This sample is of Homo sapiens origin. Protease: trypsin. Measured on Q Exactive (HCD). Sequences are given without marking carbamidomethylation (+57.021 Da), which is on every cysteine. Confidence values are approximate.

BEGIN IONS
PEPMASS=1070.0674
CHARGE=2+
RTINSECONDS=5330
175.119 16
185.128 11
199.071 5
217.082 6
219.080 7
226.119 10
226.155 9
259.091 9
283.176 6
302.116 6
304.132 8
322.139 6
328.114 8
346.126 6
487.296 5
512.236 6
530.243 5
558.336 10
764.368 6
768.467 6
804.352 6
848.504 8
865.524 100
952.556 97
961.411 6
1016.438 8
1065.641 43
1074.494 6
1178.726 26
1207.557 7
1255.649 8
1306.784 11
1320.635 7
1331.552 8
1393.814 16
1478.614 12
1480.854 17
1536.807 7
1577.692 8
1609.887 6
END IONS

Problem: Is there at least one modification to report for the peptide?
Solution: No, none to report.

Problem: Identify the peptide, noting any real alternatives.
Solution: ALEESESSQLISPPLAQAIR [99%]

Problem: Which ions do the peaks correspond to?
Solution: y1 (175.119), b2 (185.128), internal-ES-H2O (199.071), internal-ES (217.082), internal-EE (259.091), internal-EES-H2O (328.114), internal-EES (346.126), y4 (487.296), b5-H2O (512.236), b5 (530.243), y5 (558.336), y7 (768.467), y8-NH3 (848.504), y8 (865.524), y9 (952.556), b9 (961.411), y10 (1065.641), b10 (1074.494), y11 (1178.726), y12 (1306.784), y13 (1393.814), y14 (1480.854), y15 (1609.887)

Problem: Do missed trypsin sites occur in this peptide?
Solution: There are none.